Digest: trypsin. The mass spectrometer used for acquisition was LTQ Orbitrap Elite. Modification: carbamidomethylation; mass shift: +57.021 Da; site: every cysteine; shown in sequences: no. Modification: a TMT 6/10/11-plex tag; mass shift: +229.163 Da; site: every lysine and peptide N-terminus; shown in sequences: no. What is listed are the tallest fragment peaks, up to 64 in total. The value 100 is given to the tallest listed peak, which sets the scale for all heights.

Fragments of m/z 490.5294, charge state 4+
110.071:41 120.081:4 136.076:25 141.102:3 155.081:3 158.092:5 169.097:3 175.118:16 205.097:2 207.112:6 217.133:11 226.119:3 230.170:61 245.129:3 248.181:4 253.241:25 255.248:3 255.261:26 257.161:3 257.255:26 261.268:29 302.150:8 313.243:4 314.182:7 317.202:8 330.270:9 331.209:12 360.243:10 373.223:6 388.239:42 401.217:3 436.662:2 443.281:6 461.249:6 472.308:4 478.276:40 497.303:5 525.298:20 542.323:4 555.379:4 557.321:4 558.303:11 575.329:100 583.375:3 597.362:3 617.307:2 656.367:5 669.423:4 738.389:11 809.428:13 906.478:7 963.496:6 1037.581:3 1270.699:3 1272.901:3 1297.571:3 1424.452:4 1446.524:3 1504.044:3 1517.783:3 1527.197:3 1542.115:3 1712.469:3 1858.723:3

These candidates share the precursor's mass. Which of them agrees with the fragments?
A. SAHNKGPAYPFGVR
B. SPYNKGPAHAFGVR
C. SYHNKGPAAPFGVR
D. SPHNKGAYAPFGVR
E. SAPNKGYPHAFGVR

The peptide is SAHNKGPAYPFGVR (A). Tally of matched b and y ions: 11 for A, 4 for B, 5 for C, 6 for D and 5 for E.

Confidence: confident
Assignments: y(1) (175.118), y(3) (331.209), y(4) (478.276), y(5) (575.329), y(6) (738.389), y(7) (809.428), y(8) (906.478), y(9) (963.496), b(1) (317.202), b(2) (388.239), b(3) (525.298), y(1)-NH3 (158.092), y(2)-NH3 (257.161), y(3)-NH3 (314.182), y(4)-NH3 (461.249), y(5)-NH3 (558.303), a(2) (360.243), a(3) (497.303), int PA-CO (141.102), int GP (155.081), int PA (169.097), int FG (205.097), int PF-CO (217.133), int GPA (226.119), int PF (245.129), int PFG (302.150), int PFGV (401.217), int NK (472.308), int KGPA (583.375), imm(H) (110.071), imm(F) (120.081), imm(Y) (136.076), tag ion (230.170)